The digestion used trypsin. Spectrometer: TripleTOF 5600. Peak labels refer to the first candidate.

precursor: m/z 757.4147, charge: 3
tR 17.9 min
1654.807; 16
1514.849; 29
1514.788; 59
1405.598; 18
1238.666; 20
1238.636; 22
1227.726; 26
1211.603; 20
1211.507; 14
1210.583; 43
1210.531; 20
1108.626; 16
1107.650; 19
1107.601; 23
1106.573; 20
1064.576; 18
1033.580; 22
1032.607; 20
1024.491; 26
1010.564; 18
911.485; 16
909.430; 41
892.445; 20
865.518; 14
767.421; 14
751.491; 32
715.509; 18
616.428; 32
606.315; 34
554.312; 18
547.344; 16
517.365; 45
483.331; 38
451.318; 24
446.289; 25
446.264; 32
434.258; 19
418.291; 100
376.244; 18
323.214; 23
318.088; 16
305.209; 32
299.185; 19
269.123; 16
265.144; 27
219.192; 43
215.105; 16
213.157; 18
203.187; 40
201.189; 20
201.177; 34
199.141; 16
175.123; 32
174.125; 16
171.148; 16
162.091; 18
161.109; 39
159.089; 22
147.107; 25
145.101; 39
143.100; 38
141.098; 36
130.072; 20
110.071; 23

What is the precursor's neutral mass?
2269.222 Da, found by subtracting 1.00728 from the m/z and multiplying the difference by 3.

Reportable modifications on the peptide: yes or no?
Affirmative: an iTRAQ 8-plex tag on the N-terminus and an iTRAQ 8-plex tag on K15.

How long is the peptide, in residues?
Its length is 16 residues.

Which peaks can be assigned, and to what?
ion	m/z
y4++	376.244
b1	418.291
b2	517.365
y8++	554.312
b3	616.428
b4	715.509
y7	1010.564
b7	1032.607
y8	1107.601
y9	1238.636
y13	1654.807

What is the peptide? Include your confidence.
{"(+304.21)-IVVVDSDMPSGDSGK(+304.21)R": 0.99}

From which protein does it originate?
Phospholipase D (plda2, Q2HWT8), residues 333 to 348 (other genes whose proteins hold it: 1).

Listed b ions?
b1, b2, b3, b4 and b7.